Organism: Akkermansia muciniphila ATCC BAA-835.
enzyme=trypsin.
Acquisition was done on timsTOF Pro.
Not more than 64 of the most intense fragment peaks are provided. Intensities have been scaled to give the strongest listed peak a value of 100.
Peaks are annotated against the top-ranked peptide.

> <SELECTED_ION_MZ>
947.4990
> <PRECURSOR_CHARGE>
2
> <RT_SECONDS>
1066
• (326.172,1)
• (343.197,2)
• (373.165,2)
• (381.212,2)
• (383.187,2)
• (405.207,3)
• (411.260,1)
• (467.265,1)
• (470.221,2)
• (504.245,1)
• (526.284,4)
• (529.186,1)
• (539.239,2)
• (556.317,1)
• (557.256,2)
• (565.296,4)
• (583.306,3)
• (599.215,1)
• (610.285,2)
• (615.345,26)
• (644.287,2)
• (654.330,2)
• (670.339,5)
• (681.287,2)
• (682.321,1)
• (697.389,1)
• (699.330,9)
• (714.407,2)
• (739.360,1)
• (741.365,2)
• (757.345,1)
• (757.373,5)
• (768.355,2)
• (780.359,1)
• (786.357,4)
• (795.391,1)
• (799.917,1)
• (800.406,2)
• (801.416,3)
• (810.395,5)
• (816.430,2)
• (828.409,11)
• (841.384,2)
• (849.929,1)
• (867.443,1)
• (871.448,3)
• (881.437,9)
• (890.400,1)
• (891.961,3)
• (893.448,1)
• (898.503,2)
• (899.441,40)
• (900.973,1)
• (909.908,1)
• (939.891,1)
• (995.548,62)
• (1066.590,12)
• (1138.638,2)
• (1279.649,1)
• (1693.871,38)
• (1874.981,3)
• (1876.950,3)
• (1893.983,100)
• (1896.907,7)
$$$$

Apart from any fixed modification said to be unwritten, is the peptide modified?
No reportable modification.

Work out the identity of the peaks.
405.21 -> y3 +ETR; 615.35 -> y5 +PL; 714.41 -> y6 +V; 898.50 -> y8 +PS; 995.55 -> y9 +P; 1066.59 -> y10 +A; 1693.87 -> y17; 411.26 -> b4; 526.28 -> b5 +D; 583.31 -> b6 +G; 670.34 -> b7 +S; 757.37 -> b8 +S; 828.41 -> b9 +A; 899.44 -> b10 +A; 1279.65 -> b14; 697.39 -> y6-NH3; 565.30 -> b6-H2O; 739.36 -> b8-H2O; 810.40 -> b9-H2O; 881.44 -> b10-H2O; 871.45 -> a10; 1893.98 -> p; 326.17 -> internal PLD; 381.21 -> internal PPSV; 470.22 -> internal PLDGS; 557.26 -> internal PLDGSS

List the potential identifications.
ISPLDGSSAAPPSVPLETR
Estimated confidence: firm, 99%

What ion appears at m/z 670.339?
At m/z 670.339: b7, corresponding to the first 7 residues (ISPLDGS), charge 1+.

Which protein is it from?
Dihydrolipoyllysine-residue succinyltransferase (Amuc_1692, B2UM66), residues 74 to 92.